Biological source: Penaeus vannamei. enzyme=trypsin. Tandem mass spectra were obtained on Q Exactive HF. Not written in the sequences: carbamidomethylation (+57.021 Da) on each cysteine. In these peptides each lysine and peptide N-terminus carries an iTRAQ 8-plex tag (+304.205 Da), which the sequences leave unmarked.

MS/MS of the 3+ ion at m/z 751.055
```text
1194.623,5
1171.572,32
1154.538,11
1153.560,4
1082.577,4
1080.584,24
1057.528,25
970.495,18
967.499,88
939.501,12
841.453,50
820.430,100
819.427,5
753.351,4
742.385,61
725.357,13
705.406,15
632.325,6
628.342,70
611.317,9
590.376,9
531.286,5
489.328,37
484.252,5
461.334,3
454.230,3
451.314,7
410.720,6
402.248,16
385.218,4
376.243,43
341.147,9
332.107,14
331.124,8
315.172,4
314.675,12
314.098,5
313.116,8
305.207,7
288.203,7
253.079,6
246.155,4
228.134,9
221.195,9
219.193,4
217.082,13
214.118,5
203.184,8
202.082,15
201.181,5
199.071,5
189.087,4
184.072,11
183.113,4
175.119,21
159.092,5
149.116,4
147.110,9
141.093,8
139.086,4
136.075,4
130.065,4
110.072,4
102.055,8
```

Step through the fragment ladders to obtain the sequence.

Precursor neutral mass is 2250.143 Da (m/z 751.055, charge state 3+).

Starting from water plus a proton (19.018), the y series reads from the C-terminus:
y1 175.119: +156.101 = R
y2 288.203: +113.084 = L/I
y3 402.248: +114.045 = N
y4 531.286: +129.038 = E
y5 628.342: +97.056 = P
y6 742.385: +114.043 = N
y7 841.453: +99.068 = V
y8 970.495: +129.042 = E
y9 1057.528: +87.033 = S
y10 1171.572: +114.044 = N
End of the y ladder to MH+: 1079.58 = a gap of unknown composition

b series, read from the N-terminus, starting from a proton (1.007):
b1 376.243: +375.236 = A with the terminal +304.21
b2 489.328: +113.085 = L/I
b3 590.376: +101.048 = T
b4 705.406: +115.030 = D
b5 820.430: +115.024 = D
b6 967.499: +147.069 = F
b7 1080.584: +113.085 = L/I
b8 1194.623: +114.039 = N

Matched to AITDDFINSEVNPENIR, 2250.143 Da calc. Note that the steps do not separate L from I.

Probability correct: 99%
Annotation: 102.055 = immonium E, 175.119 = y1, 184.072 = internal NS-H2O, 189.087 = internal TD-CO, 199.071 = internal TD-H2O, 202.082 = internal NS, 214.118 = internal VN, 217.082 = internal TD, 228.134 = internal IN, 288.203 = y2, 313.116 = internal NSE-H2O, 314.098 = internal TDD-H2O, 314.675 = y5++, 331.124 = internal NSE, 332.107 = internal TDD, 341.147 = internal NPE, 376.243 = b1, 385.218 = y3-NH3, 402.248 = y3, 454.230 = internal PENI, 461.334 = a2, 489.328 = b2, 531.286 = y4, 590.376 = b3, 611.317 = y5-NH3, 628.342 = y5, 705.406 = b4, 725.357 = y6-NH3, 742.385 = y6, 820.430 = b5, 841.453 = y7, 967.499 = b6, 970.495 = y8, 1057.528 = y9, 1080.584 = b7, 1153.560 = y10-H2O, 1154.538 = y10-NH3, 1171.572 = y10, 1194.623 = b8